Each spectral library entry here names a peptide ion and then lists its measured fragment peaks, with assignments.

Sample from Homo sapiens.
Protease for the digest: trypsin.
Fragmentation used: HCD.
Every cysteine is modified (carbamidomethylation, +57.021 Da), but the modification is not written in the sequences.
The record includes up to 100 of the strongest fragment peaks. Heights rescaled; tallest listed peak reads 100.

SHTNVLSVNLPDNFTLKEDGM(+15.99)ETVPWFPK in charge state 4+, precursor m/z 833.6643
	129.103=5 [y1-H2O]
	147.113=3 [y1]
	159.113=6 [internal SV-CO]
	185.092=2 [internal PD-CO]
	187.108=6 [internal SV]
	200.140=7 [internal NL-CO]
	213.088=5 [internal PD]
	214.119=13 [internal NV]
	225.099=14 [b2]
	226.156=5 [y2-H2O]
	228.135=3 [internal NL]
	244.166=23 [y2]
	256.147=2 [internal PW-CO]
	284.140=11 [internal PW]
	301.151=14 [internal SVN]
	315.168=2 [internal TNV]
	326.146=3 [b3]
	327.131=8 [internal PDN]
	337.688=10 [y5^2+]
	361.185=4 [b7-H2O^2+]
	370.190=2 [b7^2+]
	391.235=14 [y3]
	396.723=2
	410.720=11 [b8-H2O^2+]
	414.236=7 [internal NVLS]
	419.726=3 [b8^2+]
	431.209=15 [internal PWF]
	440.188=4 [b4]
	446.203=3
	462.749=4
	467.743=5 [b9-H2O^2+]
	474.199=4 [internal PDNF]
	476.748=12 [b9^2+]
	510.780=3
	511.268=4
	519.292=4
	521.248=6 [b5-H2O]
	522.245=2
	524.284=12 [b10-H2O^2+]
	533.290=34 [b10^2+]
	539.259=27 [b5]
	575.243=2
	577.313=2 [y4]
	608.279=6
	634.332=8 [b6-H2O]
	652.343=29 [b6]
	670.324=4
	671.308=3
	674.368=100 [y5]
	688.340=4
	703.355=3
	704.345=3
	707.351=8
	721.366=26 [b7-H2O]
	735.368=2
	738.824=3
	739.378=19 [b7]
	750.360=5
	756.364=24 [y19^3+]
	769.883=3 [b14^2+]
	773.438=12 [y6]
	788.359=3
	790.379=4 [y13^2+]
	794.060=4 [y20^3+]
	802.422=2
	803.408=2
	816.430=3
	820.432=14 [b8-H2O]
	838.443=16 [b8]
	840.437=3
	841.479=4
	846.920=3 [y14^2+]
	874.485=11 [y7]
	897.445=9 [y15^2+]
	906.383=2
	934.477=7 [b9-H2O]
	952.487=60 [b9]
	970.979=3 [y16^2+]
	1003.533=6 [y8]
	1004.524=4
	1028.004=8 [y17^2+]
	1047.560=5 [b10-H2O]
	1048.558=6 [b10-H2O iso1]
	1049.548=2
	1060.501=5
	1061.491=2
	1065.571=36 [b10]
	1085.518=3 [y18^2+]
	1086.016=6 [y18^2+ iso1]
	1091.525=2
	1102.042=7 [y19-CH4SO^2+]
	1125.037=8 [y19-H2O^2+]
	1134.041=67 [y19^2+]
	1190.584=3 [y20^2+]
	1207.580=4 [y10]
	1208.598=3
	1247.620=6
	1271.109=2 [b23-H2O^2+]
	1451.662=2 [y12]
	1593.726=5
Assignment confidence: 99%

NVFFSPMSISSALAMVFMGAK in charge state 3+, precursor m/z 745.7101
	101.072=3
	104.054=8 [immonium M]
	110.072=8
	120.082=61 [immonium F]
	129.103=12 [y1-H2O]
	130.087=8 [y1-NH3]
	136.076=16
	141.103=8
	143.119=5
	147.114=8 [y1]
	153.102=5
	157.061=4
	159.092=4
	160.136=3
	169.098=20
	173.130=4
	175.120=17
	185.093=4 [internal SP]
	185.130=5 [internal AL]
	186.124=100 [a2]
	197.130=5
	199.182=6
	201.106=7
	201.124=7 [y2-NH3]
	214.119=46 [b2]
	216.098=6
	216.966=4
	218.149=4 [y2]
	227.177=5
	228.099=4
	270.146=7
	275.172=21 [y3]
	288.208=4
	298.122=6
	302.155=5 [internal AMV]
	317.135=4
	355.372=4
	361.189=28 [b3]
	385.156=5
	406.213=25 [y4]
	467.174=4
	498.240=6
	508.253=4 [b4]
	553.281=33 [y5]
	595.288=5 [b5]
	600.261=4
	645.407=6
	652.353=30 [y6]
	659.365=4
	773.422=4
	783.396=42 [y7]
	785.409=4
	823.366=5
	835.482=5
	852.452=5
	854.429=57 [y8]
	880.450=5
	891.410=4
	893.387=6 [b8-NH3]
	934.539=15
	967.512=31 [y9]
	1038.548=13 [y10]
	1039.536=4
	1091.139=4
	1125.574=5 [y11]
	1212.613=27 [y12]
	1244.098=4
	1426.765=6
	1433.221=4
	1847.458=5
Assignment confidence: 99%

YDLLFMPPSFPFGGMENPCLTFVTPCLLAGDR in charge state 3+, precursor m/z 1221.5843
	104.054=4 [immonium M]
	115.087=6
	120.082=16 [immonium F]
	129.103=4
	133.044=3 [immonium C(cam)]
	136.077=9 [immonium Y]
	167.082=4
	175.120=18 [y1]
	183.114=5 [internal VT-H2O]
	199.182=2 [internal LL-CO]
	201.125=5 [internal VT]
	217.136=3 [internal FP-CO]
	227.177=9 [internal LL]
	229.119=6 [internal DL]
	230.097=5 [internal PC-CO]
	245.129=2 [internal FP]
	249.125=2 [internal TF]
	251.122=3
	258.092=23 [internal PC]
	261.162=9 [internal LF]
	279.098=7 [b2]
	280.165=4
	282.146=6 [internal PPS]
	329.223=3
	342.204=16 [internal DLL]
	347.171=13 [y3]
	371.177=13 [internal PCL]
	374.246=8 [internal LLF]
	376.190=3
	392.183=23 [b3]
	401.222=2
	410.141=9
	411.204=5
	418.207=16 [y4]
	426.168=13
	429.215=12 [internal PPSF]
	430.200=11
	451.232=12 [y8^2+]
	454.214=14
	460.251=2
	472.226=3 [internal PCLT]
	484.260=2 [internal PCLL]
	489.276=16 [internal DLLF]
	494.234=7
	501.760=3 [y9^2+]
	505.265=10 [b4]
	507.228=2
	511.257=2
	521.242=2
	523.225=9
	531.291=10 [y5]
	539.256=9
	543.285=11
	557.208=10
	591.288=2
	607.316=6
	619.263=6
	620.316=10
	624.336=8
	625.271=8
	636.310=9
	644.376=5 [y6]
	652.348=10
	670.295=12
	673.333=5 [internal PPSFPF]
	690.359=4
	718.359=3 [internal PCLTFV]
	733.305=6
	738.356=6
	755.377=5 [a6]
	765.369=5 [b6-H2O]
	783.377=19 [b6]
	801.396=4
	804.410=7 [y7]
	837.943=21
	860.426=5 [y15^2+]
	880.379=2
	901.460=100 [y8]
	933.470=2
	958.484=8
	960.481=5
	1002.508=76 [y9]
	1030.463=2
	1047.476=14
	1064.504=2 [b9]
	1101.578=48 [y10]
	1145.490=2
	1161.506=18
	1211.582=5 [b10]
	1226.577=3 [y22^2+]
	1248.640=21 [y11]
	1349.695=21 [y12]
	1432.676=5
	1440.683=18 [y26^2+]
	1462.763=5 [y13]
	1614.757=2
	1623.769=3
	1719.864=9 [y15]
	1721.840=4
	1987.950=2
Assignment confidence: 99%

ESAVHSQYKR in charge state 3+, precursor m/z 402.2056
	101.072=3 [immonium Q]
	102.056=18 [a1]
	104.054=7
	110.072=100 [immonium H]
	112.088=12 [immonium R-NH3]
	113.072=3
	115.087=8
	116.071=8
	119.050=3
	120.082=10
	126.056=19
	129.103=97
	130.087=16
	131.082=7 [internal SA-CO]
	136.076=34 [immonium Y]
	143.119=8
	147.045=3
	147.114=24
	154.050=5
	155.082=2
	156.077=3
	157.098=5
	157.109=6 [y1-H2O]
	158.093=16 [y1-NH3]
	159.078=7 [internal SA]
	166.062=3
	171.077=13
	175.120=97 [y1]
	183.113=17
	185.093=7
	189.087=3 [a2]
	195.089=3
	199.073=8 [b2-H2O]
	199.108=2
	199.182=3
	201.124=10
	211.108=3
	215.140=3
	216.099=2 [internal SQ]
	220.109=3
	225.099=11 [internal HS]
	227.117=2
	231.125=3
	237.136=9 [internal VH]
	240.136=8
	246.157=8
	246.183=13
	271.178=6
	273.482=10
	281.071=6
	288.204=10
	298.098=6
	303.213=10 [y2]
	308.171=2 [internal AVH]
	312.179=8
	314.665=3
	321.662=6
	341.188=14 [y5^2+]
	365.704=6
	384.190=3
	392.176=7
	393.712=10
	394.208=3
	396.206=6 [precursor-H2O^3+]
	399.237=9
	409.718=43 [y6^2+]
	414.233=3
	441.222=2
	450.248=5 [y7-H2O^2+]
	459.254=12 [y7^2+]
	466.279=11 [y3]
	483.268=3
	489.247=3
	494.773=6 [y8^2+]
	505.256=10
	506.252=3
	528.277=10
	538.290=10 [y9^2+]
	545.317=12
	546.292=10
	554.302=3
	560.279=3
	561.302=8
	573.267=8
	576.274=20
	577.287=6
	594.335=7 [y4]
	602.253=9
	630.325=3
	644.327=3
	647.344=2
	657.323=3
	664.345=6 [y5-NH3]
	673.296=8
	675.336=19
	681.372=47 [y5]
	689.334=6
	690.317=19
	691.336=7
	818.429=12 [y6]
Assignment confidence: 90%